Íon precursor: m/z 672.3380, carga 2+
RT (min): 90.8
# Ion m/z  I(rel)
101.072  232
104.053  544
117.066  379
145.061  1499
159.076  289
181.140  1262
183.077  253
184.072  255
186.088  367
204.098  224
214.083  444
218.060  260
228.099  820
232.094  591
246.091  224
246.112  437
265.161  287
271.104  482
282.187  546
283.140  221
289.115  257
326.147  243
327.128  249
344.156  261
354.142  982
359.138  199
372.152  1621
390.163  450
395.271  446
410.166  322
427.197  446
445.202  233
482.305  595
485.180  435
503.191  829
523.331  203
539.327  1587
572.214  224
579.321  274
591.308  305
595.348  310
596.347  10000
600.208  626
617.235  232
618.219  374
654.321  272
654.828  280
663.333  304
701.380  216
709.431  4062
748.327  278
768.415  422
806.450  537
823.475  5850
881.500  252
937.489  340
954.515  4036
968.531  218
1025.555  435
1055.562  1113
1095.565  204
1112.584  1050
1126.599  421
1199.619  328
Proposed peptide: SGSGTMNLGGSLTR[+6.0201]
Probability correct: 0.99
Monoisotopic mass: 1342.6606 Da
Mass error: +0.6 ppm
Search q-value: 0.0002
Protein: F-actin-capping protein subunit beta (CAPZB, P47756)
Observed mass: 1342.661 Da
Order not shown by the fragments: S1-G2
Annotation:
596.347,y6
823.475,y8
709.431,y7
954.515,y9
372.152,b5-H2O
539.327,y5
145.061,b2
181.140,y1
1055.562,y10
1112.584,y11
503.191,b6-H2O
482.305,y4
232.094,b3
282.187,y2
104.053,imm. M
806.450,y8-NH3
271.104,b4-H2O
390.163,b5
395.271,y3
214.083,b3-H2O
117.066,a2
618.219,b7-NH3
937.489,y9-NH3
1199.619,y12
591.308,y12-H2O^2
663.333,prec-H2O^2
159.076,int GT
265.161,y2-NH3
748.327,b8
579.321,y6-NH3
289.115,b4
617.235,b7-H2O
204.098,a3
246.091,int MN
1095.565,y11-NH3

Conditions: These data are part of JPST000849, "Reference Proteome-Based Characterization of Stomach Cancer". Origin (species): Homo sapiens. Sample details: strain: MKN-74; material: cells; health: stomach cancer; fraction: fraction 7. Digestion of the proteins employed trypsin. Instrument = Q Exactive; fragmentation = HCD.